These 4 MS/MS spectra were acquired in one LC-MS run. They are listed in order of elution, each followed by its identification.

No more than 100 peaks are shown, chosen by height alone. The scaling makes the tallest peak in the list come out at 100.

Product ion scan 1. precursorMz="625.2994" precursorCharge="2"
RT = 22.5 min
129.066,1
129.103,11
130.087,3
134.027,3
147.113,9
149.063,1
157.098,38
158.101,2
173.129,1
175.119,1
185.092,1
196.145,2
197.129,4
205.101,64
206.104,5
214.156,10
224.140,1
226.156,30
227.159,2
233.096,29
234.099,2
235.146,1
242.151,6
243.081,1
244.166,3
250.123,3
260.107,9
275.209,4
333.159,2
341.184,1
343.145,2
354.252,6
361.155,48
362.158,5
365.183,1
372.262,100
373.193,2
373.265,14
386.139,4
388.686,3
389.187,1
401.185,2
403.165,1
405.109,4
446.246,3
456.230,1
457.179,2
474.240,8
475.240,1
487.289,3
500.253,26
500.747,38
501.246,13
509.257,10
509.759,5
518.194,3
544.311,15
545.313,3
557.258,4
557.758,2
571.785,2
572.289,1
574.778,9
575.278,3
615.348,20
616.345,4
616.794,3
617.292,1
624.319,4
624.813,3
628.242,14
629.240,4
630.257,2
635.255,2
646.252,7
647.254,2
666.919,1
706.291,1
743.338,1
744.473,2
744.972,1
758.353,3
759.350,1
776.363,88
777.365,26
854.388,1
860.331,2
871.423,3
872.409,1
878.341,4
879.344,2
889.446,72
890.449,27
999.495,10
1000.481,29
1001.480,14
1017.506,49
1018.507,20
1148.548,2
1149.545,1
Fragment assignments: 147.113 y1, 275.209 y2, 372.262 y3, 487.289 y4, 544.311 y5, 615.348 y6, 776.363 y7, 388.686 y7++, 889.446 y8, 1017.506 y9, 509.257 y9++, 1148.548 y10, 574.778 y10++, 233.096 b2, 361.155 b3, 474.240 b4, 635.255 b5, 706.291 b6, 878.341 b8, 129.103 y1-H2O, 130.087 y1-NH3, 354.252 y3-H2O, 758.353 y7-H2O, 999.495 y9-H2O, 1000.481 y9-NH3, 500.253 y9-H2O++, 500.747 y9-NH3++, 343.145 b3-H2O, 456.230 b4-H2O, 860.331 b8-H2O, 205.101 a2, 333.159 a3, 446.246 a4, 616.794 parent-NH3++, 129.066 AG internal, 214.156 QI-CO internal, 226.156 PK internal, 242.151 QI internal, 260.107 MQ internal, 341.184 DPK internal, 373.193 MQI internal, 403.165 QIC[+58.0055] internal, 405.109 C[+58.0055]AGD internal, 206.104 a2 isotope, 227.159 PK internal isotope, 234.099 b2 isotope, 362.158 b3 isotope, 373.265 y3 isotope, 389.187 y7++ isotope, 475.240 b4 isotope, 501.246 y9-NH3++ isotope, 509.759 y9++ isotope, 545.313 y5 isotope, 575.278 y10++ isotope, 616.345 y6 isotope, 617.292 parent-NH3++ isotope, 759.350 y7-H2O isotope, 777.365 y7 isotope, 879.344 b8 isotope, 890.449 y8 isotope, 1001.480 y9-NH3 isotope, 1018.507 y9 isotope, 1149.545 y10 isotope
Sequence: TMQIC[+58.0055]AGDPKK
Conf.: 0.90
Taxon: Mus musculus

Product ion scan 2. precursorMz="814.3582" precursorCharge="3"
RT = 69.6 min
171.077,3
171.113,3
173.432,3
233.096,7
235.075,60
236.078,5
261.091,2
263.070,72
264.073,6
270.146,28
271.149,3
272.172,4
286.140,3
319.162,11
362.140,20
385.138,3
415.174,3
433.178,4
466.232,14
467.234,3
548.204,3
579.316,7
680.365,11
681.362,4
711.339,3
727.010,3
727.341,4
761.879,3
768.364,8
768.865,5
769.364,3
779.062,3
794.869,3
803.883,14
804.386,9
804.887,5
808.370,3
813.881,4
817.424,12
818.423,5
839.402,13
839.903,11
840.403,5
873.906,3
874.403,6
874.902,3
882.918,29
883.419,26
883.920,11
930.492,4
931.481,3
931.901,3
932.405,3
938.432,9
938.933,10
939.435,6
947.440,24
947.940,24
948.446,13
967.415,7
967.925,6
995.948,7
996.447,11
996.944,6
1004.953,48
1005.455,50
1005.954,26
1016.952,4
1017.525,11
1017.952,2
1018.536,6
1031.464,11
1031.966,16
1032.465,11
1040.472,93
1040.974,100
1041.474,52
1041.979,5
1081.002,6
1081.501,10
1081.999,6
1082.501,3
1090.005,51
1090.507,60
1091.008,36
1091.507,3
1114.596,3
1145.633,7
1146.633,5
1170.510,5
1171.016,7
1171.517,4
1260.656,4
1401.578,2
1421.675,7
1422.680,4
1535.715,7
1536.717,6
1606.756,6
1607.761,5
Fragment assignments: 319.162 y3, 466.232 y4, 579.316 y5, 680.365 y6, 817.424 y7, 1145.633 y10, 1260.656 y11, 1421.675 y12, 711.339 y12++, 1535.715 y13, 768.364 y13++, 1606.756 y14, 803.883 y14++, 839.402 y15++, 882.918 y16++, 947.440 y17++, 1004.953 y18++, 1040.472 y19++, 1090.005 y20++, 727.010 y20+++, 1170.510 y21++, 263.070 b2, 362.140 b3, 433.178 b4, 548.204 b5, 873.906 y16-H2O++, 874.403 y16-NH3++, 938.432 y17-H2O++, 995.948 y18-H2O++, 996.447 y18-NH3++, 1031.464 y19-H2O++, 1031.966 y19-NH3++, 1081.002 y20-H2O++, 235.075 a2, 171.113 VA internal, 233.096 C[+58.0055]V-CO internal, 261.091 C[+58.0055]V internal, 286.140 VAD internal, 236.078 a2 isotope, 264.073 b2 isotope, 467.234 y4 isotope, 681.362 y6 isotope, 727.341 y20+++ isotope, 768.865 y13++ isotope, 769.364 y13++ 2nd isotope, 804.386 y14++ isotope, 804.887 y14++ 2nd isotope, 818.423 y7 isotope, 839.903 y15++ isotope, 840.403 y15++ 2nd isotope, 874.902 y16-NH3++ isotope, 883.419 y16++ isotope, 883.920 y16++ 2nd isotope, 938.933 y17-H2O++ isotope, 939.435 y17-H2O++ 2nd isotope, 947.940 y17++ isotope, 948.446 y17++ 2nd isotope, 996.944 y18-NH3++ isotope, 1005.455 y18++ isotope, 1005.954 y18++ 2nd isotope, 1032.465 y19-NH3++ isotope, 1040.974 y19++ isotope, 1041.474 y19++ 2nd isotope, 1041.979 y19++ 3rd isotope, 1081.501 y20-H2O++ isotope, 1081.999 y20-H2O++ 2nd isotope, 1082.501 y20-H2O++ 3rd isotope, 1090.507 y20++ isotope, 1091.008 y20++ 2nd isotope, 1091.507 y20++ 3rd isotope, 1146.633 y10 isotope, 1171.016 y21++ isotope, 1171.517 y21++ 2nd isotope, 1422.680 y12 isotope, 1536.717 y13 isotope, 1607.761 y14 isotope
Sequence: TC[+58.0055]VADESAANC[+58.0055]DKSLHTLFGDK
Conf.: 0.90
Taxon: Mus musculus

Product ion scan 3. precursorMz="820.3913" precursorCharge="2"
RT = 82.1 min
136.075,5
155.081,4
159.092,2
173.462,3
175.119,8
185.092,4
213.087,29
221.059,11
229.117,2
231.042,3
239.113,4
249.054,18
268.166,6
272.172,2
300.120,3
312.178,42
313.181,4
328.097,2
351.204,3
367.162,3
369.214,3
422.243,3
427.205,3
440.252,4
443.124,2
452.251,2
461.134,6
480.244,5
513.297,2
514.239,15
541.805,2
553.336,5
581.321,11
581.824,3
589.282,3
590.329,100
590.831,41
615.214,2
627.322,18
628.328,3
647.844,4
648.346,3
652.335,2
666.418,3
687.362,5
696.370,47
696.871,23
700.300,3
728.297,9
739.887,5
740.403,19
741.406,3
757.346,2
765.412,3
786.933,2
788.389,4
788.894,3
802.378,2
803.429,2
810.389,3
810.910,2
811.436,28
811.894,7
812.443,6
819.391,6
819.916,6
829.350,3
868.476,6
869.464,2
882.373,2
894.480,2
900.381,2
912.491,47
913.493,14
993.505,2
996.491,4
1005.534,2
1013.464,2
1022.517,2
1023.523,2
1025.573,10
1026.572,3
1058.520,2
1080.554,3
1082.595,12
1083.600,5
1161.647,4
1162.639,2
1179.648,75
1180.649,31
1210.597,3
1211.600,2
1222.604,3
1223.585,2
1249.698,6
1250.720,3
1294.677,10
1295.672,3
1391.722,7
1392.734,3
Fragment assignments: 175.119 y1, 312.178 y2, 427.205 y3, 514.239 y4, 627.322 y5, 740.403 y6, 811.436 y7, 912.491 y8, 1025.573 y9, 513.297 y9++, 1082.595 y10, 541.805 y10++, 1179.648 y11, 590.329 y11++, 1294.677 y12, 647.844 y12++, 1391.722 y13, 696.370 y13++, 739.887 y14++, 249.054 b2, 461.134 b4, 615.214 b6, 728.297 b7, 829.350 b8, 900.381 b9, 1013.464 b10, 894.480 y8-H2O, 1161.647 y11-H2O, 581.321 y11-H2O++, 687.362 y13-H2O++, 231.042 b2-H2O, 328.097 b3-H2O, 443.124 b4-H2O, 882.373 b9-H2O, 221.059 a2, 700.300 a7, 155.081 PG internal, 185.092 SP internal, 213.087 PD internal, 268.166 PGL internal, 300.120 SPD internal, 367.162 PDPG internal, 369.214 PGLT internal, 440.252 PGLTA internal, 480.244 PDPGL internal, 553.336 PGLTAL internal, 313.181 y2 isotope, 581.824 y11-H2O++ isotope, 590.831 y11++ isotope, 628.328 y5 isotope, 648.346 y12++ isotope, 696.871 y13++ isotope, 741.406 y6 isotope, 812.443 y7 isotope, 913.493 y8 isotope, 1026.572 y9 isotope, 1083.600 y10 isotope, 1162.639 y11-H2O isotope, 1180.649 y11 isotope, 1295.672 y12 isotope, 1392.734 y13 isotope
Sequence: C[+58.0055]SPDPGLTALLSDHR
Conf.: 0.90
Taxon: Mus musculus

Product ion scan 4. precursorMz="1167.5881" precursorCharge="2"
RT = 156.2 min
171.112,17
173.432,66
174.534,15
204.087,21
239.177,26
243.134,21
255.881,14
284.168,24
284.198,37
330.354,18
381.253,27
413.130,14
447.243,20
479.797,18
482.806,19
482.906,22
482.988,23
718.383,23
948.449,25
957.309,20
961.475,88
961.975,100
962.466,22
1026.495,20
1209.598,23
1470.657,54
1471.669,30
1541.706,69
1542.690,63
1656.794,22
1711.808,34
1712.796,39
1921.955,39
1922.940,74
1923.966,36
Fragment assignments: 284.168 y2, 447.243 y3, 718.383 y6, 948.449 y8, 1470.657 y12, 1541.706 y13, 1711.808 y15, 1921.955 y17, 961.475 y17++, 171.112 b2, 284.198 b3, 243.134 LE internal, 381.253 PLGL internal, 961.975 y17++ isotope, 962.466 y17++ 2nd isotope, 1471.669 y12 isotope, 1542.690 y13 isotope, 1712.796 y15 isotope, 1922.940 y17 isotope, 1923.966 y17 2nd isotope
Sequence: GLLEPLGLAC[+58.0055]TFIDDISAYHK
Conf.: 0.90
Taxon: Mus musculus

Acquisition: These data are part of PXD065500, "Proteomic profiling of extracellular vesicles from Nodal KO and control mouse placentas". In terms of species, the sample is from Mus musculus. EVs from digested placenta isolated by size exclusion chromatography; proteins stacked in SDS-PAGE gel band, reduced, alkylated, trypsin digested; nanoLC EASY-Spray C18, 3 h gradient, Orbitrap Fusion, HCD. Sample details: material: placental extracellular vesicles; time: embryonic day 10.5; extract: size exclusion chromatography EVs, gel band. enzyme=trypsin. Instrument: Orbitrap Fusion.